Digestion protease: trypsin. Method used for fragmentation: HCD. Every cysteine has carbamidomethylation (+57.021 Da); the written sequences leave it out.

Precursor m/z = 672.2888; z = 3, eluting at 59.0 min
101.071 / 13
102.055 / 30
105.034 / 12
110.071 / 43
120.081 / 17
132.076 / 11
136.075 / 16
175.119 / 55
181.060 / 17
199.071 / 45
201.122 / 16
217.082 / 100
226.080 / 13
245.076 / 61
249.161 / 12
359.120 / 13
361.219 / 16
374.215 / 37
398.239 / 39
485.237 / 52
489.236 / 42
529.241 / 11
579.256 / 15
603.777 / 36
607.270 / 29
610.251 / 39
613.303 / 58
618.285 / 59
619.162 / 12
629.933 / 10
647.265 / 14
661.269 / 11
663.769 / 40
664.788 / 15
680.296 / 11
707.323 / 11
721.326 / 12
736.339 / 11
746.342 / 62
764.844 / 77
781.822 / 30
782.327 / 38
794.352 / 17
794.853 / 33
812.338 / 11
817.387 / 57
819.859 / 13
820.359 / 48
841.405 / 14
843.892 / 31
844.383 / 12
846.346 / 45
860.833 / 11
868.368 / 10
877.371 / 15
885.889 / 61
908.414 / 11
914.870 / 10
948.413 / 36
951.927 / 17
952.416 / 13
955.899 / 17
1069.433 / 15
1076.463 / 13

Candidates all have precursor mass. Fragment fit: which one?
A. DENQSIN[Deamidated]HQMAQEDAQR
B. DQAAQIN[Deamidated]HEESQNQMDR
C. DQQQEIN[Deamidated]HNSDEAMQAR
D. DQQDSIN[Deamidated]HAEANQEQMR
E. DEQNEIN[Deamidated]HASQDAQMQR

Answer: A
How many b and y ions does each candidate match? 15 for A, 1 for B, 3 for C, 6 for D and 4 for E.

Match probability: 98%
Assigned peaks:
m/z 101.071: Imm-Q
m/z 102.055: Imm-E
m/z 110.071: Imm-H
m/z 175.119: y1+
m/z 201.122: int. SI
m/z 217.082: a2+
m/z 245.076: b2+
m/z 359.120: b3+
m/z 374.215: y3+
m/z 489.236: y4+
m/z 607.270: y10++
m/z 618.285: y5+
m/z 664.788: y11++
m/z 721.326: y12++
m/z 746.342: y6+
m/z 764.844: y13++
m/z 817.387: y7+
m/z 819.859: y14-H2O++
m/z 820.359: y14-NH3++
m/z 877.371: y15-NH3++
m/z 885.889: y15++
m/z 948.413: y8+
m/z 1076.463: y9+